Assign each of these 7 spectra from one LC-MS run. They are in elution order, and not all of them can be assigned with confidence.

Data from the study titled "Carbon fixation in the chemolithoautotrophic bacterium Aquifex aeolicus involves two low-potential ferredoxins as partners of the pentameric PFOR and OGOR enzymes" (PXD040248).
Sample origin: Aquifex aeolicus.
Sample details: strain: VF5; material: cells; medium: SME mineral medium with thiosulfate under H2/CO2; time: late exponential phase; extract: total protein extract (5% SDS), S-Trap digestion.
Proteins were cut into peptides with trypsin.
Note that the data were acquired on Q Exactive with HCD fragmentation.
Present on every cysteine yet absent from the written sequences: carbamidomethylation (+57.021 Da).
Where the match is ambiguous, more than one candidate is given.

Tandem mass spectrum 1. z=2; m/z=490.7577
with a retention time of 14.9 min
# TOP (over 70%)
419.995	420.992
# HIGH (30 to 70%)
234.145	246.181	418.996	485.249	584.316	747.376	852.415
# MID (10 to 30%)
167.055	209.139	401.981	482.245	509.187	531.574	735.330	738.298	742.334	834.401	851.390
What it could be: no confident match
Neutral mass: 979.501 Da

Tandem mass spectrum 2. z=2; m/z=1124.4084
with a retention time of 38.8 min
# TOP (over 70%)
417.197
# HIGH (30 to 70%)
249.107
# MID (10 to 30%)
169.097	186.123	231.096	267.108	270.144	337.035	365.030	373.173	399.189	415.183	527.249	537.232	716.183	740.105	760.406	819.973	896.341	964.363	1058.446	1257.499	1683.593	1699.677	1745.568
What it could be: not identified
Neutral mass: 2246.802 Da

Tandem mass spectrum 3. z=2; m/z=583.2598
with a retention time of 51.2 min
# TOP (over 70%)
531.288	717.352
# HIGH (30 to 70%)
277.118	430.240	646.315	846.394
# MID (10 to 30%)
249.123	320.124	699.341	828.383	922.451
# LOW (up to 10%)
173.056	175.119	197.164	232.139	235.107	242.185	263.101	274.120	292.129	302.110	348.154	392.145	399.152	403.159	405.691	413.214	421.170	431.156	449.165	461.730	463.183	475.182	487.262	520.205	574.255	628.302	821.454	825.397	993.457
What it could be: unknown
Neutral mass: 1164.505 Da

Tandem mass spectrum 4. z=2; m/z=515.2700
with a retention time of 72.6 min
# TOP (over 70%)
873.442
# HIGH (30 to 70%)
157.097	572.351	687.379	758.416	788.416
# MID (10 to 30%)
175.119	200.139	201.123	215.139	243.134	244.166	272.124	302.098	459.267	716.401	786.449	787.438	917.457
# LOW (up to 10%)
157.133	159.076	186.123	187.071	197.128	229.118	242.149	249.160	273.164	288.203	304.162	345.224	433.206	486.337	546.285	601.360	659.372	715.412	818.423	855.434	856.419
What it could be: not identified
Neutral mass: 1028.525 Da

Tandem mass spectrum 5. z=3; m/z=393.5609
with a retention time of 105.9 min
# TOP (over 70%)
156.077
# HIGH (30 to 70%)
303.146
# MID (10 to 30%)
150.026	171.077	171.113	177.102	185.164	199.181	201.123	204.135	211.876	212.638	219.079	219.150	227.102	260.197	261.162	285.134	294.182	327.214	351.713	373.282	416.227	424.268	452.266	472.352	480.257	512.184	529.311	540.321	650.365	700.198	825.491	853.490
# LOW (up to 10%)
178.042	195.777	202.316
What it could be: none found
Neutral mass: 1177.661 Da

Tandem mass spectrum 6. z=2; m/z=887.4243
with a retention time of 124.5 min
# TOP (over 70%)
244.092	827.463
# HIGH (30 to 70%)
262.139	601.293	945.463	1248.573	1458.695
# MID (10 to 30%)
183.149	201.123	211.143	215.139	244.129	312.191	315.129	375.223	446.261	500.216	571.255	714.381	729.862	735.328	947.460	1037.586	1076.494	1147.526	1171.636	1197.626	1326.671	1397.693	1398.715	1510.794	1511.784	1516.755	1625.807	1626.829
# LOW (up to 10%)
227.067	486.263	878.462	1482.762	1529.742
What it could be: unknown
Neutral mass: 1772.834 Da
Several fragments fit a peptide of similar m/z: VRTEDLLPLCEALDK (2+), giving y2 262.139, y3 375.223, y4 446.261, b4 486.263, b5 601.293, b6 714.381, b7 827.463, y10 1171.636, b10 1197.626, b11 1326.671, b13 1510.794, y13 1516.755

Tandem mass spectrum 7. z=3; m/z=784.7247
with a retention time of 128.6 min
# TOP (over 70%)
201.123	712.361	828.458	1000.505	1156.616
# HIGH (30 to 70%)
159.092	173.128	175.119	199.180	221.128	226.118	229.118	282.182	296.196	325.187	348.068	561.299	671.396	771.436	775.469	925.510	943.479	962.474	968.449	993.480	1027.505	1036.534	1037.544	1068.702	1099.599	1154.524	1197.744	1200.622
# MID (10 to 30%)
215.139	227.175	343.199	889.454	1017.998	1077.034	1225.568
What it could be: unknown
Neutral mass: 2351.152 Da